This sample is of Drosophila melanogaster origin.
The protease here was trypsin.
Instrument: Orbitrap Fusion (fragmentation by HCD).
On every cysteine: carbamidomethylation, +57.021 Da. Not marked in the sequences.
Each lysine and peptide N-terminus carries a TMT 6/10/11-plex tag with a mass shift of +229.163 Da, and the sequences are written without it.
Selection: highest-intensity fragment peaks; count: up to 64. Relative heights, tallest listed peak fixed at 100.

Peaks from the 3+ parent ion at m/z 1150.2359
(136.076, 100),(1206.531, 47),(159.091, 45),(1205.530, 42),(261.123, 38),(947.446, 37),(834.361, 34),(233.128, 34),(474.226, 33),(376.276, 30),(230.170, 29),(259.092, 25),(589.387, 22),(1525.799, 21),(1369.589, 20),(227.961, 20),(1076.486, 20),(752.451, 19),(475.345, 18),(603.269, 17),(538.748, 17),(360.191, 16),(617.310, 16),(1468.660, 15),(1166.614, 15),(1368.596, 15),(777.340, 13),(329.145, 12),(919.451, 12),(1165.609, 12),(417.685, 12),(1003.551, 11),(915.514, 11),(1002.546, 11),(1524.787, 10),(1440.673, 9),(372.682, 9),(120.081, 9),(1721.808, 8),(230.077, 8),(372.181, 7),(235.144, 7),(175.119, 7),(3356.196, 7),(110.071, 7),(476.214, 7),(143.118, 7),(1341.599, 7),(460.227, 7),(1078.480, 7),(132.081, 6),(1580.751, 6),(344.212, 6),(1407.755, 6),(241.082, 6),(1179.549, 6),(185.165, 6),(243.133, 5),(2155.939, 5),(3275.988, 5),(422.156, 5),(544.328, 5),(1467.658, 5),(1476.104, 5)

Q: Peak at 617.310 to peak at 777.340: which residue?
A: The interval measures 160.030 and matches cysteine (C) with carbamidomethylation, residue mass 160.031.

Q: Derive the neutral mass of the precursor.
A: The neutral mass is 3447.686 Da, from (m/z − 1.00728) × 3.

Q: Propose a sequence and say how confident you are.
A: GSNECGIEEYVLASWPYVYSYYNVK (near certain)

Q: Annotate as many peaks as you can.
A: y1 +K = 376.276, y2 +V = 475.345, y3 +N = 589.387, y4 +Y = 752.451, y5 +Y = 915.514, y6 +S = 1002.546, y7 +Y = 1165.609, y10 +PYV = 1524.787, b4 = 617.310, b5 +C = 777.340, b6 +G = 834.361, b7 +I = 947.446, b8 +E = 1076.486, b9 +E = 1205.530, b10 +Y = 1368.596, b11 +V = 1467.658, b12 +L = 1580.751, a7 = 919.451, internal PY-CO = 233.128, internal EE-H2O = 241.082, internal IE = 243.133, internal EE = 259.092, internal PY = 261.123, internal PYV = 360.191, internal EEY = 422.156, imm Y = 136.076, imm W = 159.091, cleaved tag = 230.170, y6 M+1 = 1003.551, y7 M+1 = 1166.614, b9 M+1 = 1206.531, b10 M+1 = 1369.589

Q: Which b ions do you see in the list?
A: b4, b5, b6, b7, b8, b9, b10, b11 and b12.

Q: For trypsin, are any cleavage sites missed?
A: It has none.

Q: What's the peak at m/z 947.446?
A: The identity of the m/z 947.446 peak is b7: the first 7 residues (GSNECGI), charge 1+.

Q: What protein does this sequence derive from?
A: RE01730p (Swim, Q7JWQ7), residues 405 to 429.